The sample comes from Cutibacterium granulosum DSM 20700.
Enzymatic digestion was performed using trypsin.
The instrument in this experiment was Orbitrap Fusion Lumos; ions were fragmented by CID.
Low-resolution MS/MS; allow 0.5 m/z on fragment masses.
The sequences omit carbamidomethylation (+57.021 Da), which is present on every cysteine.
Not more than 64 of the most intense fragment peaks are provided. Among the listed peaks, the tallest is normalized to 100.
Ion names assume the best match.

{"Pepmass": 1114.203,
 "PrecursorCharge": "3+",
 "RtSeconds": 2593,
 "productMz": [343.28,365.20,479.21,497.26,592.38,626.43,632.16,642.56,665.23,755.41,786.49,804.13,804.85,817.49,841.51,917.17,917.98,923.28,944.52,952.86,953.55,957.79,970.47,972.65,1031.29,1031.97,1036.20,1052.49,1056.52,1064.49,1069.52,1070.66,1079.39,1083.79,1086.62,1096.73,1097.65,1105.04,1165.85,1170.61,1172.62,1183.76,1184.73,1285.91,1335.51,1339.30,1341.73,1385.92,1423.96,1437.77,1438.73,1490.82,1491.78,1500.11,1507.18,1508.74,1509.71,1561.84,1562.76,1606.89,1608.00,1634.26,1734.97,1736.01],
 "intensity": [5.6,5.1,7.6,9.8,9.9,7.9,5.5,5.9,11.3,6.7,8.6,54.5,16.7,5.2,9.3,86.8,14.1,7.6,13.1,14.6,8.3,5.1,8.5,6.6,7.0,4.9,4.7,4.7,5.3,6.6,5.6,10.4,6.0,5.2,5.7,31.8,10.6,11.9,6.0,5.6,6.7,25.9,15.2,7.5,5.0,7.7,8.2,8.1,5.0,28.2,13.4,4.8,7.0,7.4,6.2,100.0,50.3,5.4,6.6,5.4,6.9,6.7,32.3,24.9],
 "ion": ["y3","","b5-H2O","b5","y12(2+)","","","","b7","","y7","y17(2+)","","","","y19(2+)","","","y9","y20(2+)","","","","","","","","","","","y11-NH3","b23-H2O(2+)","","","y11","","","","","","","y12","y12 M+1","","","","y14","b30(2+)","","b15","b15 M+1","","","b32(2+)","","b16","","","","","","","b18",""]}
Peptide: QEAPAPAPEATSESAAPEPPASAPAASATNEVAPR
How sure: probable, 90%
Other contenders: nothing close
Modifications: none; Formula: C141H222N40O54; Calculated monoisotopic mass: 3339.5855 Da; Share of listed intensity explained: 56%; Backbone bonds with an ion: 12 of 34; Measured neutral mass: 3339.587 Da; Order taken from the database: Q1-A5, P6-A7, P8-A15, P17-E18, P19-A21, S22-A23, S27-A28, T29-N30, E31-V32, A33-R35